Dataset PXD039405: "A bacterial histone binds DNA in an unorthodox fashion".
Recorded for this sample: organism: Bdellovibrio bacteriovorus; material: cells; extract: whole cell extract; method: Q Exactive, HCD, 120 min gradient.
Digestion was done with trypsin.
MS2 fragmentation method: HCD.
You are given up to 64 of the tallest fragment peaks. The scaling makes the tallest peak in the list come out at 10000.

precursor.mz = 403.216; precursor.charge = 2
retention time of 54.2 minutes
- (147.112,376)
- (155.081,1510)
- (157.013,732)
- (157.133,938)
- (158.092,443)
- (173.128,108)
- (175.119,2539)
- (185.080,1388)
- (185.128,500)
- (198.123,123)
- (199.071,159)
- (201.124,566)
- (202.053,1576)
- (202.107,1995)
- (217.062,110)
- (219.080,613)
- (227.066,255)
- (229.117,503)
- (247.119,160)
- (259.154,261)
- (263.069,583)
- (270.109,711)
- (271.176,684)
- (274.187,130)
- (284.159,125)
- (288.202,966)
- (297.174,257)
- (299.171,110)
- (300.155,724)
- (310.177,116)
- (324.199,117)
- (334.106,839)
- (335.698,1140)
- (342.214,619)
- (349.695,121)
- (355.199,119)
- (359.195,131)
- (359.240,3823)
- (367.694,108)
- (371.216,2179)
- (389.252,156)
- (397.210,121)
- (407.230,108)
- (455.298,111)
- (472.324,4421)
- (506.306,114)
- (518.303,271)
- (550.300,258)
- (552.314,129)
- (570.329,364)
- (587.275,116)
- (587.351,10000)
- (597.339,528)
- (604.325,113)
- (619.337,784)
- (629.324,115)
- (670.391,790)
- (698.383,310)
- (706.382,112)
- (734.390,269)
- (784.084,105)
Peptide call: AM[Oxidation]DIALR, probability 0.50; or AM[Oxidation]DIAIR, probability 0.50
These differ only by I and L, which have the same mass.
Precursor neutral mass: 804.417 Da
Fragment matches for the first candidate:
175.12 y1
288.20 y2
359.24 y3
472.32 y4
587.35 y5
734.39 y6
367.69 y6^2+
219.08 b2
334.11 b3
158.09 y1-17
271.18 y2-17
342.21 y3-17
455.30 y4-17
570.33 y5-17
670.39 y6-64
335.70 y6-64^2+
155.08 b2-64
270.11 b3-64
371.22 precursor-64^2+
157.13 IA-28 internal
185.13 IA internal
201.12 DI-28 internal
229.12 DI internal
263.07 M[Oxidation]D internal
300.16 DIA internal